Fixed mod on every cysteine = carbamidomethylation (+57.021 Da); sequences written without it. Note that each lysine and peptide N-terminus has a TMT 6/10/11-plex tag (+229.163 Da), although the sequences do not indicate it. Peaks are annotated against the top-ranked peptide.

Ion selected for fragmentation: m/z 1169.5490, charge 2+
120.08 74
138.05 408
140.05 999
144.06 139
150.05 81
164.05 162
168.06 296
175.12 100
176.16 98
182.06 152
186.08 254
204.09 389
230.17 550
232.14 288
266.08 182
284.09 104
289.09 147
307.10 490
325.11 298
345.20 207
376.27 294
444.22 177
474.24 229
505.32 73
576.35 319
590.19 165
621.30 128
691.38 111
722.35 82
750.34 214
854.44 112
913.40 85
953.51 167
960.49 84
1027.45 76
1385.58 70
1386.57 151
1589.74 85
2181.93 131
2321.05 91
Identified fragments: y1 = 376.27, y2 = 505.32, y3 = 576.35, y4 = 691.38, y5 = 854.44, y6 = 953.51, b1 = 345.20, b2 = 474.24, b3 = 621.30, b4 = 750.34, b5 = 913.40, b6 = 1027.45, b9 = 1385.58, a4 = 722.35, immonium F = 120.08, tag ion = 230.17
First choice: DEFEYNGWDVYDAEK, 99%
Monoisotopic mass: 2337.0843 Da | Cleavages seen: 12 of 14 | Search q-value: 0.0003 | Protein match: phosphatidylinositol-3,5-bisphosphate 3-phosphatase (NEMVEDRAFT_v1g241000, A7RVM7) | Protein positions: 160-174 | Protein's organism: Nematostella vectensis | Measured neutral mass: 2337.083 Da

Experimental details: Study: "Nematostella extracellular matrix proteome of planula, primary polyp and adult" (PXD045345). The analysed material came from Nematostella vectensis. Experimental condition: material: decellularized mesoglea (extracellular matrix). Digestion of the proteins employed trypsin. MS used: Q Exactive.